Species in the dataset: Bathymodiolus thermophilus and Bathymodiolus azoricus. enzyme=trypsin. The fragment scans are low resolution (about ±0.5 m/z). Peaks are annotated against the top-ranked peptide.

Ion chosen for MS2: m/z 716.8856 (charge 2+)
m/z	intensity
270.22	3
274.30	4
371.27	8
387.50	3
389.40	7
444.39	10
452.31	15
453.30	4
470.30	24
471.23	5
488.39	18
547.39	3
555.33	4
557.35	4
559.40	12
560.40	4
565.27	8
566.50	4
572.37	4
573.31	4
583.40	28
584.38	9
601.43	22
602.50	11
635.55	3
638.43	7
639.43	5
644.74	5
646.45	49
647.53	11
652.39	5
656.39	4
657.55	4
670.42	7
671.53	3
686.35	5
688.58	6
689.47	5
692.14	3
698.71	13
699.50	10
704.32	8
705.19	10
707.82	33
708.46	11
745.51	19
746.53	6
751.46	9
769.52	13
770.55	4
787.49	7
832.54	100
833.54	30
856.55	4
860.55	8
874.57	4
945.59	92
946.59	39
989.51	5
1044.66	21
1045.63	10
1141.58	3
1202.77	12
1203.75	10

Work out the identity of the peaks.
274.30 → y2
387.50 → y3
444.39 → y4
559.40 → y5
646.45 → y6
745.51 → y7
832.54 → y8
945.59 → y9
1044.66 → y10
1202.77 → y12
389.40 → b4
488.39 → b5
601.43 → b6
688.58 → b7
787.49 → b8
874.57 → b9
989.51 → b10
270.22 → b3-H2O
371.27 → b4-H2O
470.30 → b5-H2O
583.40 → b6-H2O
670.42 → b7-H2O
769.52 → b8-H2O
856.55 → b9-H2O
1141.58 → b12-H2O
707.82 → p-H2O²⁺
471.23 → b5-H2O iso1
560.40 → y5 iso1
584.38 → b6-H2O iso1
602.50 → b6 iso1
647.53 → y6 iso1
671.53 → b7-H2O iso1
746.53 → y7 iso1
770.55 → b8-H2O iso1
833.54 → y8 iso1
946.59 → y9 iso1
1045.63 → y10 iso1
1203.75 → y12 iso1

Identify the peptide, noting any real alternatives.
TEGTVISVSDGIVR (prob. 0.99)